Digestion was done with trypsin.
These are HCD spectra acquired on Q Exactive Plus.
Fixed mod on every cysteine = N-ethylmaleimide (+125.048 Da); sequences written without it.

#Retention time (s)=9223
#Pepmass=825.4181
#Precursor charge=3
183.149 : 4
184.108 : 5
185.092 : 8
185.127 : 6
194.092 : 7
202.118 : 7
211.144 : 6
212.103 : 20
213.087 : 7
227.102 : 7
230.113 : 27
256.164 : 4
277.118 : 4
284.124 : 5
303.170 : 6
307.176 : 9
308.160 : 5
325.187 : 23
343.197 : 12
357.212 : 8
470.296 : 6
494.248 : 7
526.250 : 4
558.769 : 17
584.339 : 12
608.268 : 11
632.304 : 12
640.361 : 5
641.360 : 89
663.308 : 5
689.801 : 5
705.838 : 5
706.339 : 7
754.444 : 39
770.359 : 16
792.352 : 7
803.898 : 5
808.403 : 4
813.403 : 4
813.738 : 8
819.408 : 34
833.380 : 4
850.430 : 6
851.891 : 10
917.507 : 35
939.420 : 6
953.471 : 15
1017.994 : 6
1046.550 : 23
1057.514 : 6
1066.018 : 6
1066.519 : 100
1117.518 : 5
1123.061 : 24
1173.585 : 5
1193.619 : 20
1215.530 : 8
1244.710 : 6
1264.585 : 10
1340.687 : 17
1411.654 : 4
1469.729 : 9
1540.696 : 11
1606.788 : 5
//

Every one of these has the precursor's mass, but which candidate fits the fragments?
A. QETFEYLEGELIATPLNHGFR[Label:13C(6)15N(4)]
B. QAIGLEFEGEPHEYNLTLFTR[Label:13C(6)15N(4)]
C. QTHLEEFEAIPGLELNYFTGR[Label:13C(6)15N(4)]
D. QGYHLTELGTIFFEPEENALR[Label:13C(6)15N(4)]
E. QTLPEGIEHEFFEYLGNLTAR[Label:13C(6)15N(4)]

E, sequence QTLPEGIEHEFFEYLGNLTAR[Label:13C(6)15N(4)]. A count of matched b and y ions gives 2 for A, 2 for B, 6 for C, 2 for D and 21 for E.

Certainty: 0.99
Peak annotations: internal-LP-CO 183.149, y1 185.127, a2 202.118, internal-LP 211.144, b2-H2O 212.103, b2-NH3 213.087, internal-PE 227.102, b2 230.113, y2 256.164, internal-EF 277.118, internal-PEG 284.124, b3-H2O 325.187, b3 343.197, y3 357.212, y4 470.296, b9-H2O^2 494.248, internal-PEGIE 526.250, b10-H2O^2 558.769, y5 584.339, b11-H2O^2 632.304, y6 641.360, internal-PEGIEH 663.308, b12-H2O^2 705.838, b12-H2O^2+i 706.339, y7 754.444, b13-H2O^2 770.359, y13^2 803.898, p-H2O^3 819.408, b8-H2O 850.430, b14-H2O^2 851.891, y8 917.507, y16^2 953.471, y17^2 1017.994, y9 1046.550, y18-H2O^2 1057.514, y18^2 1066.519, b10-NH3 1117.518, y19^2 1123.061, y20^2 1173.585, y10 1193.619, b11-NH3 1264.585, y11 1340.687, b12-NH3 1411.654, y12 1469.729, b13-NH3 1540.696, y13 1606.788